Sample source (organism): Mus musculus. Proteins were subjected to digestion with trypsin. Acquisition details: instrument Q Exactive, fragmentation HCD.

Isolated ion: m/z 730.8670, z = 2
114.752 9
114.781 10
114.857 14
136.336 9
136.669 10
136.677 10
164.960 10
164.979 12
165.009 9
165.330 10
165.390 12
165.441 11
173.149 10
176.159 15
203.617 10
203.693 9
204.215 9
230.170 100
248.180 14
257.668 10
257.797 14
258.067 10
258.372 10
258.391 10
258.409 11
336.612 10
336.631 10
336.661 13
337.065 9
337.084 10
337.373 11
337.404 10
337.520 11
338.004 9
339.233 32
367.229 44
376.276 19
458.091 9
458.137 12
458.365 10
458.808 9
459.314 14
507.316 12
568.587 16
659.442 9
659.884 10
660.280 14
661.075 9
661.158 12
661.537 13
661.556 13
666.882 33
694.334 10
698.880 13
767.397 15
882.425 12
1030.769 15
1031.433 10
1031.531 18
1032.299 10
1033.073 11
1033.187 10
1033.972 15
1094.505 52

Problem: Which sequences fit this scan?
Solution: (tmt)-HPDDEMMK(tmt)
Assignment confidence: 98%
Next best: none

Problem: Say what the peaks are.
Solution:
mz,ion
376.276,y1
507.316,y2
767.397,y4
882.425,y5
1094.505,y7
367.229,b1
694.334,b4
339.233,a1
230.170,intact tag

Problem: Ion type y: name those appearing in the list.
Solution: y1, y2, y4, y5 and y7.

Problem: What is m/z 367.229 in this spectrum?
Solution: The annotation at m/z 367.229 is b1, which stands for the first residue (H), charge 1+.

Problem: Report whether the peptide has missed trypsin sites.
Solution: Missed sites: 0.